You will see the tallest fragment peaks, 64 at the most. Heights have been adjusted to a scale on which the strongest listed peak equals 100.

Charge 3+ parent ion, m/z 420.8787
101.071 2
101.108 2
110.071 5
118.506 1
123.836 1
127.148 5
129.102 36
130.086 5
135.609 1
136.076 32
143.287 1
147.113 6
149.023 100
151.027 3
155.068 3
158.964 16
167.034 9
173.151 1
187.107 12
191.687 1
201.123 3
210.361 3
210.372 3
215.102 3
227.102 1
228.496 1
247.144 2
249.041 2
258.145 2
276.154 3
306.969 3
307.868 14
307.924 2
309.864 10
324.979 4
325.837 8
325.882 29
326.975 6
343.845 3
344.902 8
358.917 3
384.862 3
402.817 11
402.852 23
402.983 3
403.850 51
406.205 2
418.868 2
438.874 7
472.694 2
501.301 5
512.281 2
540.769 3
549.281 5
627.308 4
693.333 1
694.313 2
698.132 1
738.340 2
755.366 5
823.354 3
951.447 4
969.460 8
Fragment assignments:
m/z 147.113: y1
m/z 276.154: y2
m/z 512.281: y4
m/z 627.308: y5
m/z 755.366: y6
m/z 969.460: y8
m/z 549.281: y9²⁺
m/z 129.102: y1-H2O
m/z 130.086: y1-NH3
m/z 258.145: y2-H2O
m/z 738.340: y6-NH3
m/z 951.447: y8-H2O
m/z 540.769: y9-NH3²⁺
m/z 101.071: Q immonium
m/z 101.108: K immonium
m/z 110.071: H immonium
m/z 136.076: Y immonium
Proposed peptides:
  YKDVQDHVEK - near certain, 99%
Monoisotopic mass: 1259.6146 Da; Mass error: -0.3 ppm; Share of listed intensity explained: 25%; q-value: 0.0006; Protein: Putative CorA ion transporter (corA, A0A060HH16); Position in protein: 209-218; Specificity: one end was not made by the enzyme; Stretches of unproven order: D3-V4, H7-V8

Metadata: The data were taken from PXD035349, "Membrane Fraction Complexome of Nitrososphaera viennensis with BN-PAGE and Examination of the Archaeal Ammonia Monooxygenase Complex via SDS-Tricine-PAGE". The sample was sourced from Nitrososphaera viennensis EN76. The sample: strain: EN76; material: membrane fraction; medium: freshwater medium with ammonium chloride and pyruvate; setting: continuous bioreactor culture; extract: n-dodecyl-beta-D-maltoside solubilised membrane proteins, gel bands. The enzyme used for digestion was trypsin. Acquisition was done on Q Exactive HF. Fragments with a clear isotope pattern were recalculated as singly charged ions.